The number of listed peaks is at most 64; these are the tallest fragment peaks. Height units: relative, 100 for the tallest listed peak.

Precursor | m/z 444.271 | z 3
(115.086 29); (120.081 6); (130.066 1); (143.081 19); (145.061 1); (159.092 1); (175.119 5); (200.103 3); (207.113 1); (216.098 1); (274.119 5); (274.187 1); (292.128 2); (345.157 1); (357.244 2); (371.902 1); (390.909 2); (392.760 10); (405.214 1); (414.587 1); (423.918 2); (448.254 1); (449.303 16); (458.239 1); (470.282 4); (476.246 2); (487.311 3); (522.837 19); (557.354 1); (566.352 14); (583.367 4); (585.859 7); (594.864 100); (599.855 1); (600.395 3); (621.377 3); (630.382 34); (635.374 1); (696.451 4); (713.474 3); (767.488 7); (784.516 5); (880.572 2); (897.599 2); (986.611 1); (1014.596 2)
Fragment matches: 175.119 is y1 +R | 274.187 is y2 +V | 487.311 is y4 +GR | 600.395 is y5 +L | 713.474 is y6 +L | 357.244 is y6++ | 784.516 is y7 +A | 392.760 is y7++ | 897.599 is y8 +L | 449.303 is y8++ | 522.837 is y9++ +F | 566.352 is y10++ +S | 594.864 is y11++ +G | 630.382 is y12++ +A | 143.081 is b2 +AA | 200.103 is b3 +G | 470.282 is y4-NH3 | 583.367 is y5-NH3 | 696.451 is y6-NH3 | 767.488 is y7-NH3 | 880.572 is y8-NH3 | 585.859 is y11-H2O++ | 621.377 is y12-H2O++ | 115.086 is a2 | 145.061 is int(GS) | 216.098 is int(AGS) | 274.119 is int(GSF-H2O) | 292.128 is int(GSF) | 405.214 is int(GSFL) | 120.081 is Imm-F
Top hit: AAGSFLALLGRVR
Confidence in the match: very high, 99%
Alternative assignments: none close
Calculated monoisotopic mass: 1329.7881 Da; Cleavages seen: 11 of 12; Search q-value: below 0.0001; Precursor neutral mass: 1329.791 Da

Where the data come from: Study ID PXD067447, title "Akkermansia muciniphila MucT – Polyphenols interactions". This sample is of Akkermansia muciniphila ATCC BAA-835 origin. Conditions of this sample: strain: MucT (ATCC BAA-835); material: cells; medium: basal medium; treatment: vehicle control; time: 21 h. Proteins were subjected to digestion with trypsin. MS instrument: Orbitrap Exploris 480 | fragmentation: HCD.